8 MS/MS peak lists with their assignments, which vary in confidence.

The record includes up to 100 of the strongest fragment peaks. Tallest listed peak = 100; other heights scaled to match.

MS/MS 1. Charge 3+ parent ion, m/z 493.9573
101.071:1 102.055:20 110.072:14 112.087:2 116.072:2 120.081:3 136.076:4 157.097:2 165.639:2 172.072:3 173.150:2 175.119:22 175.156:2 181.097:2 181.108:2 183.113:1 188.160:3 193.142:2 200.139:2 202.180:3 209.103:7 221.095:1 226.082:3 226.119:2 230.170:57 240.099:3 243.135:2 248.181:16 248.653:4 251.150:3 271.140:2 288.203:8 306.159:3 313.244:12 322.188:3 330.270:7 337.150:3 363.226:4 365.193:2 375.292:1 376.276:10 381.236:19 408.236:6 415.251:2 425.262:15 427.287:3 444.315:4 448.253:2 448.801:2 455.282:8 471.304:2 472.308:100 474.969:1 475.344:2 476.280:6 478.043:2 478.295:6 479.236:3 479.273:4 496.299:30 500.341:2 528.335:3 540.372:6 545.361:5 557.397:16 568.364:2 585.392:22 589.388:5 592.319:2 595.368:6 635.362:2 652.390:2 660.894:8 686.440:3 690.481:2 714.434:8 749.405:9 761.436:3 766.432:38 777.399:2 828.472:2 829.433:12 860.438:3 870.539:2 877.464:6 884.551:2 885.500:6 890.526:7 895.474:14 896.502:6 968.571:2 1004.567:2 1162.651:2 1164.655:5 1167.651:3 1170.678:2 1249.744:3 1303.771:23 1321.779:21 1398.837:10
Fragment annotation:
472.308: b2
230.170: tag ion
766.432: y7
496.299: y4
585.392: b3
175.119: y1
102.055: immonium E
557.397: a3
425.262: y3
895.474: y8
110.072: immonium H
749.405: y7-NH3
455.282: b2-NH3
288.203: y2
714.434: b4
330.270: a1
209.103: internal AH
885.500: b6
877.464: y8-H2O
595.368: y5
408.236: y3-NH3
479.273: y4-NH3
444.315: a2
248.653: y4++
322.188: internal AHI
172.072: internal NG
686.440: a4
251.150: internal HI
635.362: y6-NH3
112.087: immonium R-NH3
157.097: internal GV
181.108: internal AH-CO
568.364: b3-NH3
365.193: internal GVAH
271.140: internal NGV
828.472: b5
652.390: y6
243.135: internal IE
Proposed peptide: K[TMT6plex]NIENGVAHIR (confident)
Calculated mass: 1478.8520 Da | Error: -1.3 ppm | Explained intensity: 62% | Protein match: Small ribosomal subunit protein uS11 (rpsK, P66356) | Residues: 14-24 | Observed mass: 1478.850 Da | Stretches of unproven order: K1-N2

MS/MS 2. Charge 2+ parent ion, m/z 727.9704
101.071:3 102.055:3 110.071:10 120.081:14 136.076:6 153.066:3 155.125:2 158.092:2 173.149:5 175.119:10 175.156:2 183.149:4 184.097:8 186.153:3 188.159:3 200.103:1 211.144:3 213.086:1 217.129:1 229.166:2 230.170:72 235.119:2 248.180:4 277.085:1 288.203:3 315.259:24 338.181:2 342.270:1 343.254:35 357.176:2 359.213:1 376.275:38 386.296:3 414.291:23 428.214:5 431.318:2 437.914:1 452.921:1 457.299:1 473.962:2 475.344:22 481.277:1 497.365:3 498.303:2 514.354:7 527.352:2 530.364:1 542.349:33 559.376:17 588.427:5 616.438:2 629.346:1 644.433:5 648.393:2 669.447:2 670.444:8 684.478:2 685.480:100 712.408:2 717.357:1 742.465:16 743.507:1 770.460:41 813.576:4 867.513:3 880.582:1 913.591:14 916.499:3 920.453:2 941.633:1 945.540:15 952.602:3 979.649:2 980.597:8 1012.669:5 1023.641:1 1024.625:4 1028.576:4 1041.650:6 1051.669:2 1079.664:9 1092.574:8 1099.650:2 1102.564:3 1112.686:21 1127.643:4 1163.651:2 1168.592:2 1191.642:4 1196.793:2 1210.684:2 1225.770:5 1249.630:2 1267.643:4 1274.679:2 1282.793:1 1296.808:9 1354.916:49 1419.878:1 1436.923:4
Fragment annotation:
685.480: y4
230.170: tag ion
770.460: b4
376.275: y1
343.254: b1
542.349: b3
315.259: a1
414.291: b2
475.344: y2
1112.686: y7
742.465: a4
913.591: y5
1079.664: b7
980.597: b6
514.354: a3
1041.650: y6
428.214: internal AQK[Succinyl]
588.427: y3
1024.625: y6-NH3
183.149: internal PI-CO
386.296: a2
952.602: a6
867.513: b5
101.071: immonium Q
211.144: internal PI
1051.669: a7
357.176: internal QK[Succinyl]
457.299: y5++
200.103: internal AQ
Proposed peptide: [TMT6plex]-IAQK[Succinyl]PIVK[TMT6plex] (probable)
Calculated mass: 1453.9274 Da | Error: -0.8 ppm | Explained intensity: 63% | Observed mass: 1453.926 Da | Stretches of unproven order: none

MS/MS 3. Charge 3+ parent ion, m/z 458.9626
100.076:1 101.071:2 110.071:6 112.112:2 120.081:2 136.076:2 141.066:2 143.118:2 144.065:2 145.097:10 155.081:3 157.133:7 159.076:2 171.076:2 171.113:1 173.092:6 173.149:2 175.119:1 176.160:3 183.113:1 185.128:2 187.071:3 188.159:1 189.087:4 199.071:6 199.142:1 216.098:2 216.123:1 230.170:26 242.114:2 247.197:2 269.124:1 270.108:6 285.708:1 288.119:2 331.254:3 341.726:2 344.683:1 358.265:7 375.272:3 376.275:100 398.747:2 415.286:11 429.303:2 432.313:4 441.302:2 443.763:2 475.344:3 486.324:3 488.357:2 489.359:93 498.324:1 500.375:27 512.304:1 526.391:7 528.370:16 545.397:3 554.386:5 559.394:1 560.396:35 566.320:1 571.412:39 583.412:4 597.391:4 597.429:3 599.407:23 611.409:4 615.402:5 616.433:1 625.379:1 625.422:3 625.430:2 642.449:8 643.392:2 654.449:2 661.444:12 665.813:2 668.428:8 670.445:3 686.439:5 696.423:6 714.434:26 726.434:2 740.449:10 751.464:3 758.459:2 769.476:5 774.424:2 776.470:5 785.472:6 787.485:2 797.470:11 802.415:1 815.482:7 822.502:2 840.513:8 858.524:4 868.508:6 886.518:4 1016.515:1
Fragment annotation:
376.275: y1
489.359: y2
571.412: a4
560.396: y3
500.375: a3
230.170: tag ion
714.434: b5
599.407: b4
528.370: b3
661.444: y4
797.470: b6-H2O
415.286: b2
145.097: internal TA-CO
358.265: b1
157.133: internal LA-CO
815.482: b6
696.423: b5-H2O
270.108: internal ADT-H2O
868.508: b7-H2O
173.092: internal TA
686.439: a5
776.470: y5
886.518: b7
858.524: a7
187.071: internal AD
155.081: internal TA-H2O
288.119: internal ADT
185.128: internal LA
159.076: internal AD-CO
143.118: internal GL-CO
443.763: b7++
787.485: a6
758.459: y5-H2O
199.142: b2-H2O++
171.113: internal GL
Proposed peptide: [TMT6plex]-KGLADTALK[TMT6plex] (possible) / K[TMT6plex]GLADTALK[TMT6plex] (possible)
The fragments leave the site open.
Observed mass: 1373.866 Da

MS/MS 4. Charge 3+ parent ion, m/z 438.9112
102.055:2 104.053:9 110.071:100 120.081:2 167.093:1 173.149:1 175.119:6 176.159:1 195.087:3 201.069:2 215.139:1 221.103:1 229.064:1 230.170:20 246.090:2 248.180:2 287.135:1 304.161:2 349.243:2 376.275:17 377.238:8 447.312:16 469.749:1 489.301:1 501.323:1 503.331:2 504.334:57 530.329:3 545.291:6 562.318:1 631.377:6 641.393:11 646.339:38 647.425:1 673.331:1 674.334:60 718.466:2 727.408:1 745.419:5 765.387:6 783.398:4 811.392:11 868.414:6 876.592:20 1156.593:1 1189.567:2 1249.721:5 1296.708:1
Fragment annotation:
110.071: immonium H
674.334: b4
504.334: y3
646.339: a4
230.170: tag ion
376.275: y1
447.312: y2
641.393: y4
811.392: b5
377.238: b1
545.291: b3
868.414: b6
783.398: a5
195.087: internal HG
349.243: a1
120.081: immonium F
102.055: immonium E
469.749: y7++
167.093: internal HG-CO
Proposed peptide: [TMT6plex]-FE[Dehydrated]GEHGAK[TMT6plex] (probable)
Calculated mass: 1313.7134 Da | Error: -1.2 ppm | Explained intensity: 80% | Observed mass: 1313.712 Da | Stretches of unproven order: E2-G3

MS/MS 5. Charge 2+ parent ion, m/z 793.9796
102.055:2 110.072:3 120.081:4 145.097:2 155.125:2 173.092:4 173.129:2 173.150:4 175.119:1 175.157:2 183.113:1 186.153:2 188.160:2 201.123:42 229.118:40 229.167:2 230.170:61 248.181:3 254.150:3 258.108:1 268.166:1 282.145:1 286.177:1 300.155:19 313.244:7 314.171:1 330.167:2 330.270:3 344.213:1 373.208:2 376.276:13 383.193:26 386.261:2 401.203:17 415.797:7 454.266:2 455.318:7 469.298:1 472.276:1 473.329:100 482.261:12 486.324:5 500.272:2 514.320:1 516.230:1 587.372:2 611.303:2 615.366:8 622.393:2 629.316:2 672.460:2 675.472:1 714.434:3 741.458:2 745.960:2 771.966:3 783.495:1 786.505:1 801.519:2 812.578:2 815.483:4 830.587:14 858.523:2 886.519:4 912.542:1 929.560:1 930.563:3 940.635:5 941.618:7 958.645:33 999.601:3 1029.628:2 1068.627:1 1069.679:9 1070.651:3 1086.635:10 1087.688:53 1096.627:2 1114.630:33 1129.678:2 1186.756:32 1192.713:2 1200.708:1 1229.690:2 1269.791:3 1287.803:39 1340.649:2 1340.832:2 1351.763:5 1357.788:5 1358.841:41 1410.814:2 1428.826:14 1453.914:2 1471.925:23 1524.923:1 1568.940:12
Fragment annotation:
473.329: y2
230.170: tag ion
1087.688: y5
201.123: a2
1358.841: y8
229.118: b2
1287.803: y7
958.645: y4
1114.630: b8
1186.756: y6
383.193: b4-H2O
1471.925: y9
300.155: b3
401.203: b4
830.587: y3
376.276: y1
482.261: b5-H2O
1086.635: a8
1069.679: y5-H2O
615.366: internal EQK[TMT6plex]
455.318: y2-H2O
941.618: y4-NH3
486.324: internal QK[TMT6plex]
940.635: y4-H2O
173.092: internal AT
714.434: internal VEQK[TMT6plex]
1070.651: y5-NH3
1269.791: y7-H2O
629.316: b6
1453.914: y9-H2O
1340.832: y8-H2O
500.272: b5
611.303: b6-H2O
330.167: internal TVE
1096.627: b8-H2O
812.578: y3-H2O
373.208: a4
145.097: internal AT-CO
102.055: immonium E
258.108: internal EQ
268.166: internal IAT-H2O
282.145: b3-H2O
472.276: a5
286.177: internal IAT
Proposed peptide: DIATVEQK[TMT6plex]PK[TMT6plex] (confident)
Calculated mass: 1585.9445 Da | Error: +0.1 ppm | Explained intensity: 83% | Protein match: Translation initiation factor IF-3 (infC, P65139) | Residues: 150-159 | Observed mass: 1585.945 Da | Stretches of unproven order: none

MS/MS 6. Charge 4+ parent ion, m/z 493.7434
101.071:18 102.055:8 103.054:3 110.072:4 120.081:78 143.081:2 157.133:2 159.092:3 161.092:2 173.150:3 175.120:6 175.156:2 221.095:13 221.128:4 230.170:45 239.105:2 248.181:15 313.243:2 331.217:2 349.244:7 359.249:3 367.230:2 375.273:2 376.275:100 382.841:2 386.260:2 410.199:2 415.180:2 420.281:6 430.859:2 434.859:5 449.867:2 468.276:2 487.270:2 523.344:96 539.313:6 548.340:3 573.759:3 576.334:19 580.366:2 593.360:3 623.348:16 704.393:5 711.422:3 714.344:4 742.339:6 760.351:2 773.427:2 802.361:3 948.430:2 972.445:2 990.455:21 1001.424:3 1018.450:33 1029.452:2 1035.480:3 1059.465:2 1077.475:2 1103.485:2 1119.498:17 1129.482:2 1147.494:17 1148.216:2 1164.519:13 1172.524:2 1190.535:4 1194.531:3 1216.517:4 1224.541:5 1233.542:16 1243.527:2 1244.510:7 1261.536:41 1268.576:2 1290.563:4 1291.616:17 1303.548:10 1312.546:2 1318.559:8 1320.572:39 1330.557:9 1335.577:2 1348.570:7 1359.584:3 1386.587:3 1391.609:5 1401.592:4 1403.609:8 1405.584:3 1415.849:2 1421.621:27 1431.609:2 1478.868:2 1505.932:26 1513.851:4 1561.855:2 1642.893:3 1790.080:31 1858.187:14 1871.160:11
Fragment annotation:
376.275: y1
523.344: y2
120.081: immonium F
230.170: tag ion
1261.536: b8
1320.572: a9
1018.450: b6
990.455: a6
576.334: b3
101.071: immonium Q
1147.494: b7
1119.498: a7
1233.542: a8
1330.557: b9-H2O
102.055: immonium E
1244.510: b8-NH3
349.244: a1
1348.570: b9
420.281: a2
704.393: b4
548.340: a3
711.422: y4
1001.424: b6-NH3
359.249: y1-NH3
1129.482: b7-H2O
1431.609: b10-H2O
1243.527: b8-H2O
1268.576: y8
1103.485: y7-H2O
Proposed peptide: [TMT6plex]-FAQQFEENSTFK[TMT6plex] + a calcium ion in place of two protons (+37.947 Da) (site open) (probable)
Protein match: Probable tRNA sulfurtransferase (thiI, Q931P5) | Residues: 96-107 | Observed mass: 1970.944 Da

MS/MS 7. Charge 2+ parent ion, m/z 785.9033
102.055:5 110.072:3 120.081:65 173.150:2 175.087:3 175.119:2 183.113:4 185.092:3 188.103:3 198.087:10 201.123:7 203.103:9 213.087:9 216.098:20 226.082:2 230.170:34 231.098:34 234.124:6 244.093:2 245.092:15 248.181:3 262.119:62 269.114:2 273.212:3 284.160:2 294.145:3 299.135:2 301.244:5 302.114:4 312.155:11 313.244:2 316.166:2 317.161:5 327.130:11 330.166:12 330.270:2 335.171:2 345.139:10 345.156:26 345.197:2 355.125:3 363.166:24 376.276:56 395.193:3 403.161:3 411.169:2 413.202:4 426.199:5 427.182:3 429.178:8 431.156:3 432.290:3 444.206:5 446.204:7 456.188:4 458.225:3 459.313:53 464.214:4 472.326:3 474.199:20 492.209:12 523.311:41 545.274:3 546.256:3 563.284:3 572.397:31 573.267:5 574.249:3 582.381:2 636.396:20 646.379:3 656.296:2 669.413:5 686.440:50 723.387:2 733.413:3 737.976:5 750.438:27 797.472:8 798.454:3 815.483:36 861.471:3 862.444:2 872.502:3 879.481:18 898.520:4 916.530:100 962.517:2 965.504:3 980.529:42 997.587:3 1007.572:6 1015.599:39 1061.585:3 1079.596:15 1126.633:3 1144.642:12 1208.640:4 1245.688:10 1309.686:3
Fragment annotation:
916.530: y6-CH4SO
120.081: immonium F
262.119: b2
376.276: y1
459.313: y2-CH4SO
686.440: y4-CH4SO
980.529: y6
523.311: y2
1015.599: y7-CH4SO
815.483: y5-CH4SO
231.098: internal TE
230.170: tag ion
572.397: y3-CH4SO
750.438: y4
345.156: b3-H2O
363.166: b3
474.199: b4-H2O
216.098: internal NT
636.396: y3
879.481: y5
245.092: b2-NH3
1079.596: y7
1144.642: y8-CH4SO
492.209: b4
330.166: internal TEV
327.130: internal NTE-H2O
312.155: internal TEV-H2O
345.139: internal NTE
198.087: internal NT-H2O
1245.688: y9-CH4SO
213.087: internal TE-H2O
203.103: internal TE-CO
201.123: internal VT
234.124: a2
102.055: immonium E
573.267: b5-H2O
444.206: internal NTEV
1208.640: y8
464.214: a4
183.113: internal VT-H2O
861.471: y5-H2O
733.413: y4-NH3
188.103: internal NT-CO
1061.585: y7-H2O
574.249: b5-NH3
458.225: internal TENL
1309.686: y9
962.517: y6-H2O
335.171: a3
226.082: internal EN-H2O
244.093: internal EN
Proposed peptide: FNTEVTENLM[Oxidation]K[TMT6plex] (confident)
Calculated mass: 1569.7911 Da | Error: +0.6 ppm | Explained intensity: 86% | Protein match: Large ribosomal subunit protein uL5 (rplE, Q99S33) | Residues: 8-18 | Observed mass: 1569.792 Da | Stretches of unproven order: F1-N2

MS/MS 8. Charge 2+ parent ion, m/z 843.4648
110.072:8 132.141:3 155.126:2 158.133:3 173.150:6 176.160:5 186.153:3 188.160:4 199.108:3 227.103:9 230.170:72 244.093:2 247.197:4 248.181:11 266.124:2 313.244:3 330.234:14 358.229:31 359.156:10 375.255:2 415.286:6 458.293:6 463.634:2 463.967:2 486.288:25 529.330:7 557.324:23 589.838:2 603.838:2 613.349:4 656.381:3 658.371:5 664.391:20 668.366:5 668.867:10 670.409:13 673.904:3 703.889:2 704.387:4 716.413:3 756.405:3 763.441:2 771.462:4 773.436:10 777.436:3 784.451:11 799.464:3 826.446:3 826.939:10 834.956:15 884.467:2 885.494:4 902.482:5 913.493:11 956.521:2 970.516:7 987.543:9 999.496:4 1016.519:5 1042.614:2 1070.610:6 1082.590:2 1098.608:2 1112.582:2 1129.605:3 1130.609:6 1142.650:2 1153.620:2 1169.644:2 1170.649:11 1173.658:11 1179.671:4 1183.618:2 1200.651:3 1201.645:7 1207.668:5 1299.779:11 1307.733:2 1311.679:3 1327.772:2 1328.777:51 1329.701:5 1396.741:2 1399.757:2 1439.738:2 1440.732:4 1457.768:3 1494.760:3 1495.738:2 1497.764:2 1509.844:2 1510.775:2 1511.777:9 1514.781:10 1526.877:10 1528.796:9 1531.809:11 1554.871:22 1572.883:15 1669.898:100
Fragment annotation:
230.170: tag ion
358.229: b1
486.288: b2
557.324: b3
664.391: b8++
834.956: precursor-NH3++
330.234: a1
670.409: b4
913.493: b6
1299.779: a8
784.451: b5
359.156: y3
773.436: y5
970.516: b7
529.330: a3
458.293: a2
1016.519: y7
902.482: y6
658.371: internal NEGK[TMT6plex]
885.494: a6
999.496: y7-NH3
756.405: y5-NH3
716.413: y4
777.436: b10++
1200.651: y9
1129.605: y8
1311.679: y10-NH3
1112.582: y8-NH3
1183.618: y9-NH3
1327.772: b8
244.093: y2-H2O
884.467: y6-H2O
Proposed peptide: [TMT6plex]-QQALNEGK[TMT6plex]PEN (confident)
Calculated mass: 1684.9150 Da | Error: +0.0 ppm | Explained intensity: 41% | Protein match: Elongation factor Ts (tsf, P64054) | Residues: 212-222 | Observed mass: 1684.915 Da | Specificity: one end was not made by the enzyme | Stretches of unproven order: P9-E10

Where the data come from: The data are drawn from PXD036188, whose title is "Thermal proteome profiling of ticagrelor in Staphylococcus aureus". Organism(s): Staphylococcus aureus. Protein cleavage by trypsin. Data were collected on Q Exactive.